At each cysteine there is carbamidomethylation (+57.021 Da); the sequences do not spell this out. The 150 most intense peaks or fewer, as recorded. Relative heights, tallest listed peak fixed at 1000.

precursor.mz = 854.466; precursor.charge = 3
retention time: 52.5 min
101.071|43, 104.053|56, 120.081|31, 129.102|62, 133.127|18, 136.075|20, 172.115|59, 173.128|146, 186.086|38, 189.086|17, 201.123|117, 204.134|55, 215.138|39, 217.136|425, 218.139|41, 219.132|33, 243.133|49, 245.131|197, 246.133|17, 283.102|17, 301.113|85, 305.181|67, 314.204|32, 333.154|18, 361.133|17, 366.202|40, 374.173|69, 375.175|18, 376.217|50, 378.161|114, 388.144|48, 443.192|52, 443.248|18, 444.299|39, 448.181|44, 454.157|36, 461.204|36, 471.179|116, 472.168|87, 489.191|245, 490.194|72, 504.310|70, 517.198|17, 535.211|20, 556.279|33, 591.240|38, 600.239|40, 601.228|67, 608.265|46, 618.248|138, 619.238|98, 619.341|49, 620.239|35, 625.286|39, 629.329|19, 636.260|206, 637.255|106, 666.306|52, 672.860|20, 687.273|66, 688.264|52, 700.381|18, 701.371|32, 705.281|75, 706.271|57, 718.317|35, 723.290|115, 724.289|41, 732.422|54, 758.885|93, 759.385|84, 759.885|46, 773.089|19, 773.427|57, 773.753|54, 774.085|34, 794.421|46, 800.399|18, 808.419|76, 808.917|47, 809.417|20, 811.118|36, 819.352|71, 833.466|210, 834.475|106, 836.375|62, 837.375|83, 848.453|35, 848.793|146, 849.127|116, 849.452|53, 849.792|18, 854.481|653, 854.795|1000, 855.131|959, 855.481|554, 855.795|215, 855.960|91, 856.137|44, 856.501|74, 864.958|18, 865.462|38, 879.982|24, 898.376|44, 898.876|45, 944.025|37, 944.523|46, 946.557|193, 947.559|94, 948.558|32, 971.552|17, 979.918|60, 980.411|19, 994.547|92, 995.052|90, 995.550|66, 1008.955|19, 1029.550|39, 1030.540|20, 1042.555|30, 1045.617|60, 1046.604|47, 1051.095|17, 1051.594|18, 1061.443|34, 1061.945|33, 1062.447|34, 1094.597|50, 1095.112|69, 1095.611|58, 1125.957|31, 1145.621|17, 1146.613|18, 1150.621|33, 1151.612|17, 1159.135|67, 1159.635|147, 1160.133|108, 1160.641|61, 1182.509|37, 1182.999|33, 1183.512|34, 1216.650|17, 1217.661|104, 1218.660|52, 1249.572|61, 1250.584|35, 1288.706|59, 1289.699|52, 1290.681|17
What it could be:
1. MIESLTKDKVQAGDVITIDKATGK | 99%
PTMs: none | Calculated monoisotopic mass: 2560.3782 Da | Bond coverage: 19 of 23 | From protein: RuvB-like 2 (RUVBL2, Q9Y230) | Organism: Homo sapiens
Annotated peaks: {"204.134": "y2", "305.181": "y3", "376.217": "y4", "504.310": "y5", "619.341": "y6", "732.422": "y7", "833.466": "y8", "946.557": "y9", "1045.617": "y10", "1217.661": "y12", "1288.706": "y13", "879.982": "y17++", "944.025": "y18++", "994.547": "y19++", "1051.095": "y20++", "1094.597": "y21++", "1159.135": "y22++", "773.089": "y22+++", "245.131": "b2", "374.173": "b3", "461.204": "b4", "1145.621": "b10", "672.860": "b12++", "701.371": "b13++", "758.885": "b14++", "808.419": "b15++", "864.958": "b16++", "1029.550": "b19++", "129.102": "y1-H2O", "700.381": "y14-NH3++", "1150.621": "y22-NH3++", "443.192": "b4-H2O", "556.279": "b5-H2O", "217.136": "a2", "848.453": "p-H2O+++", "848.793": "p-NH3+++", "314.204": "int. VIT", "443.248": "int. IESL", "101.071": "imm Q", "104.053": "imm M", "218.139": "a2 isotope", "246.133": "b2 isotope", "375.175": "b3 isotope", "759.385": "b14++ isotope", "759.885": "b14++ 2nd isotope", "808.917": "b15++ isotope", "809.417": "b15++ 2nd isotope", "834.475": "y8 isotope", "849.127": "p-NH3+++ isotope", "944.523": "y18++ isotope", "947.559": "y9 isotope", "948.558": "y9 2nd isotope", "995.052": "y19++ isotope", "995.550": "y19++ 2nd isotope", "1051.594": "y20++ isotope", "1159.635": "y22++ isotope", "1160.133": "y22++ 2nd isotope", "1160.641": "y22++ 3rd isotope", "1218.660": "y12 isotope", "1289.699": "y13 isotope"}

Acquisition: The sample was prepared from Homo sapiens. Conditions of this sample: extract: whole proteome; method: triplex SILAC (light/medium/heavy), basic reversed-phase fractionation, Q Exactive; silac mix: light lenalidomide 1 uM, medium lenalidomide 10 uM, heavy DMSO; fraction: 12. Proteins were digested with trypsin. The method of fragmentation was HCD.